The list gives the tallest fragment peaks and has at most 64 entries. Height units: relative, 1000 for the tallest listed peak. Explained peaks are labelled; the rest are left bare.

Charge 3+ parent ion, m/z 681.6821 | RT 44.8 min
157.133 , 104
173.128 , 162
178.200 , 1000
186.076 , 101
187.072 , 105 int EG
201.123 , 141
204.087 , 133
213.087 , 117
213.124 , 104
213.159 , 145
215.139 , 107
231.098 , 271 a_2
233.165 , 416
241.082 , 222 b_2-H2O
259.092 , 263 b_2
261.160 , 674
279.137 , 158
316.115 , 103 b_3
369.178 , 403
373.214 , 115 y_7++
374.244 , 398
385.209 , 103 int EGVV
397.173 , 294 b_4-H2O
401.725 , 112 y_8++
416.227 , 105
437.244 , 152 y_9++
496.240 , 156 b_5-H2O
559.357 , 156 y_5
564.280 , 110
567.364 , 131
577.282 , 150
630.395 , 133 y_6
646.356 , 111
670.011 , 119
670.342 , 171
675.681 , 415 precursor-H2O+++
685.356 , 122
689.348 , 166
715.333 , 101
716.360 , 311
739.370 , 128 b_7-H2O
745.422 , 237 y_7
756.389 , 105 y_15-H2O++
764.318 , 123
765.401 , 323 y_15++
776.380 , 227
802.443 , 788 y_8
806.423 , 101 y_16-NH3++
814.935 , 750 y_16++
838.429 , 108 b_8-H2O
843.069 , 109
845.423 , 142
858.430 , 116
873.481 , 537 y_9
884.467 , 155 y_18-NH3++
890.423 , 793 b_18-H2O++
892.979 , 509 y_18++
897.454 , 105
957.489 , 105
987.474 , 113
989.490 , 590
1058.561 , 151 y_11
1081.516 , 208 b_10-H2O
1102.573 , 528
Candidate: EEGVVDKVENAAGDAANKVK (0.99)
PTMs: none; Precursor error: -1.7 ppm; Intensity explained: 49%; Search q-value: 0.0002; Order not fixed by the main ion series: D6-E9, N10-A11, A16-K20

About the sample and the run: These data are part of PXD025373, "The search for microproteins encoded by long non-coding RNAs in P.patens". Sample origin: Physcomitrium patens. Conditions of this sample: material: gametophore; extract: endogenous peptides. The samples were not digested with a protease. Acquisition: HCD on Q Exactive HF.